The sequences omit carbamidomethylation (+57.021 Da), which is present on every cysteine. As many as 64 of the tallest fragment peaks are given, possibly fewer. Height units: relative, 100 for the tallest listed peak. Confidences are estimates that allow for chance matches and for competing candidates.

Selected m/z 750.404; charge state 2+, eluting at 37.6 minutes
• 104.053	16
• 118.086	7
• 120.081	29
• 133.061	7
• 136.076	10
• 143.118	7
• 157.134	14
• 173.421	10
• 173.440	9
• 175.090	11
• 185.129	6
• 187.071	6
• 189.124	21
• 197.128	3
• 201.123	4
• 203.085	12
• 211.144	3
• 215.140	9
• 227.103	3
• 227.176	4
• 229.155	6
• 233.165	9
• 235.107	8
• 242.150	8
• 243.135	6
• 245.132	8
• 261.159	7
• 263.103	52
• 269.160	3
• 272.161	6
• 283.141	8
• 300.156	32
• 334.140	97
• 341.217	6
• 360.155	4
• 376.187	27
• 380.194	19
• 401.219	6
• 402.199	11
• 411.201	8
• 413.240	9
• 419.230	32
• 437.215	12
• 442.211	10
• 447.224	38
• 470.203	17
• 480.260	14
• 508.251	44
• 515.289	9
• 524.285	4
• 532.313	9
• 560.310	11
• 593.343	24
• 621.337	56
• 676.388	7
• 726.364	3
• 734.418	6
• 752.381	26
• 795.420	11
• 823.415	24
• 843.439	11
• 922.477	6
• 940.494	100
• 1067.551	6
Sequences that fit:
#1 FDAILPPGQGAIMAV - 0.99
Chemical formula: C69H110N16O19S
Monoisotopic mass: 1498.7854 Da
Explained intensity: 57%
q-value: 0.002
Neutral mass: 1498.793 Da
What each peak is: imm M = 104.053, y1+ = 118.086, imm F = 120.081, y2+ = 189.124, a2+ = 235.107, internal-GAI = 242.150, b2+ = 263.103, internal-PGQ = 283.141, internal-DAI = 300.156, b3+ = 334.140, internal-PPGQ = 380.194, internal-PGQGA = 411.201, internal-DAIL = 413.240, a4+ = 419.230, internal-PPGQG = 437.215, b4+ = 447.224, internal-PPGQGA = 508.251, internal-PGQGAI = 524.285, a5+ = 532.313, b5+ = 560.310, y9+ = 843.439, y10+ = 940.494, b11+ = 1067.551

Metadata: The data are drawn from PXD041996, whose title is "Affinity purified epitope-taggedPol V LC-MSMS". Organism of origin: Arabidopsis thaliana. Conditions of this sample: strain: T87 cell line; material: cultured cells; genotype: stably expressing 3xFLAG-10xHis-NRPE1 and GFP; extract: anti-FLAG affinity purified Pol V complex; medium: JPL3 medium. The peptides come from proteins digested with trypsin. The fragmentation method was HCD, and the measurements were made on Q Exactive.